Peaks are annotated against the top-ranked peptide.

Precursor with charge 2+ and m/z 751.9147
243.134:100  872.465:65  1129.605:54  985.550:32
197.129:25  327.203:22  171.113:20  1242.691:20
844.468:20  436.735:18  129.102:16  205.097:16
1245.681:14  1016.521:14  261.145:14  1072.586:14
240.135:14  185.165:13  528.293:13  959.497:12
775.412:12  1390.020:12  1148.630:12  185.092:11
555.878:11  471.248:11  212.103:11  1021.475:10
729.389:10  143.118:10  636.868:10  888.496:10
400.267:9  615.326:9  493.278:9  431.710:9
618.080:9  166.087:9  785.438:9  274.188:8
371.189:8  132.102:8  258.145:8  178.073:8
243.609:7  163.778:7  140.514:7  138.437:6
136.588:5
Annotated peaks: 132.102 y1, 143.118 a2, 171.113 b2, 185.092 int SP, 240.135 b3-H2O, 243.134 y2-H2O, 258.145 b3, 261.145 y2, 436.735 b9^2+, 471.248 b10-H2O^2+, 528.293 int PPPHV, 615.326 int PPPHVS, 785.438 b8, 844.468 a9, 872.465 b9, 959.497 b10, 1016.521 b11, 1129.605 b12, 1148.630 y11, 1242.691 b13, 1245.681 y12
Candidates, best first:
1. VASPPPHVSSGLIEL (confidence 99%)
Cleavages seen: 10 of 14
Protein's organism: Caenorhabditis elegans
Order not shown by the fragments: V1-A2, P5-V8

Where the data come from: The biological material was derived from Caenorhabditis elegans. Recorded for this sample: strain: syp-4::ha(ie29); gfp::cosa-1(meIs8); genotype: HA-tagged SYP-4, GFP-tagged COSA-1; material: meiotic nuclei from germline; time: young adult (48 hours after L1); medium: peptone-enriched nematode growth medium with E. coli OP50; treatment: bait: anti-HA antibody (SYP-4::HA); extract: anti-HA immunoprecipitation, in-gel digestion. Proteolysis was carried out with chymotrypsin.